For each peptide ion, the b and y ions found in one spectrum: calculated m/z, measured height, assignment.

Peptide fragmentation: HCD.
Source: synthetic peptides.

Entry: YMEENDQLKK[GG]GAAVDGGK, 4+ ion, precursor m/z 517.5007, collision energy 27
147.113 10 y1+
204.134 6 y2+
238.129 8 y5++
261.156 74 y3+
273.648 5 y6++
295.111 63 b2+
376.183 84 y4+
424.154 21 b3+
458.746 29 y9++
467.588 4 y13+++
475.251 79 y5+
505.602 10 y14+++
522.793 79 y10++
531.584 4 b13+++
546.288 98 y6+
548.616 16 y15+++
553.196 11 b4+
579.336 77 y11++
591.631 74 y16+++
602.949 4 b15+++
617.325 44 y7+
635.311 100 y17+++
643.365 34 y12++
667.239 10 b5+
674.347 74 y8+
700.878 54 y13++
757.900 84 y14++
782.266 12 b6+
822.421 76 y15++
886.942 44 y16++
910.325 8 b7+
916.485 16 y9+

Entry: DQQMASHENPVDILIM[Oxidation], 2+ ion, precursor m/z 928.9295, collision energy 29
166.053 41 y1+
244.093 6 b2+
279.137 58 y2+
372.151 6 b3+
392.221 21 y3+
503.192 3 b4+
505.305 4 y4+
521.206 4 b9++
569.733 8 b10++
574.229 2 b5+
619.267 10 b11++
620.332 1 y5+
676.780 100 b12++
733.322 32 b13++
789.865 9 b14++
798.320 3 b7+
816.454 5 y7+
846.406 2 b15++
927.362 6 b8+
1041.405 29 b9+
1138.458 2 b10+
1237.527 6 b11+
1352.554 13 b12+
1465.638 8 b13+
1578.722 2 b14+

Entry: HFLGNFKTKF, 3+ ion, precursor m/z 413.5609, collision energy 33
166.086 84 y1+
285.135 100 b2+
294.181 25 y2+
335.700 9 y5++
395.229 24 y3+
398.219 29 b3+
455.240 35 b4+
473.251 6 b8++
477.774 4 y8++
523.324 33 y4+
537.298 4 b9++
569.283 36 b5+
670.392 14 y5+
716.352 14 b6+
841.457 16 y7+
954.541 9 y8+